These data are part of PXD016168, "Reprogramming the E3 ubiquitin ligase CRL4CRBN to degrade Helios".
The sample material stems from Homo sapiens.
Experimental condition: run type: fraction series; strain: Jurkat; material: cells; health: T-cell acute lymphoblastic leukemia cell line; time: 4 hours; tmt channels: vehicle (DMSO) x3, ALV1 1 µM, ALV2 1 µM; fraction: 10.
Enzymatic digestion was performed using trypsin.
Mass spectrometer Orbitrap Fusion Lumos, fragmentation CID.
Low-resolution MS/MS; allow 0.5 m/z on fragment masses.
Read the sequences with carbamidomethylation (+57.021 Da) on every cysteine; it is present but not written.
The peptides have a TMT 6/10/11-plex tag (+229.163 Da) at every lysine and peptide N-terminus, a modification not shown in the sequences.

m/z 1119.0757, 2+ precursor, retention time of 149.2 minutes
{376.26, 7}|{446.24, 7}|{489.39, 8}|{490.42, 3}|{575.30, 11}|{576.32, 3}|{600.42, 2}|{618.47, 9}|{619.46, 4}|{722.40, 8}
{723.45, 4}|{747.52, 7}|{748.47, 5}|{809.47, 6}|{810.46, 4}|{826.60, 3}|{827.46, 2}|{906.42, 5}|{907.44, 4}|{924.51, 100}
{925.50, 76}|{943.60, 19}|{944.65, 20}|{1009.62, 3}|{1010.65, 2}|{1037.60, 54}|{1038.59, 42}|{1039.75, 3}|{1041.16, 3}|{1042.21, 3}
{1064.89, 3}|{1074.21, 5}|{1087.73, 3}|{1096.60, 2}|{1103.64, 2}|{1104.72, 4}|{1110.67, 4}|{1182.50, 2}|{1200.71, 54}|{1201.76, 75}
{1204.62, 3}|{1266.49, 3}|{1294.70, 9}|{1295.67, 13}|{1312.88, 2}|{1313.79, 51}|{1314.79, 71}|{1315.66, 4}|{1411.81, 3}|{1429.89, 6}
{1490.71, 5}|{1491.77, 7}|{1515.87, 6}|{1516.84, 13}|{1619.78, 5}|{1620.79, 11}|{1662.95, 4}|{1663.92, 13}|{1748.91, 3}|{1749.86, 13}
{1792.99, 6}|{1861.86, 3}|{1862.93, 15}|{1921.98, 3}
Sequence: SEEFSDLPCPVEEIK
Chance of being right: 0.99
Mods: only the fixed ones | Theoretical neutral mass: 2236.1339 Da | Precursor error: +1.3 ppm | Explained intensity: 61% | Bonds covered: 12 of 14 | Taxon: Homo sapiens | Order not shown by the fragments: S1-E2, P10-V11
Labelled peaks:
| m/z | ion |
|---|---|
| 376.26 | y1 |
| 489.39 | y2 |
| 618.47 | y3 |
| 747.52 | y4 |
| 943.60 | y6 |
| 1103.64 | y7 |
| 1200.71 | y8 |
| 1313.79 | y9 |
| 1515.87 | y11 |
| 1662.95 | y12 |
| 446.24 | b2 |
| 575.30 | b3 |
| 722.40 | b4 |
| 809.47 | b5 |
| 924.51 | b6 |
| 1037.60 | b7 |
| 1294.70 | b9 |
| 1490.71 | b11 |
| 1619.78 | b12 |
| 1748.91 | b13 |
| 1861.86 | b14 |
| 600.42 | y3-H2O |
| 1411.81 | y10-NH3 |
| 906.42 | b6-H2O |
| 1009.62 | a7 |
| 490.42 | y2 isotope |
| 576.32 | b3 isotope |
| 619.46 | y3 isotope |
| 723.45 | b4 isotope |
| 925.50 | b6 isotope |
| 1038.59 | b7 isotope |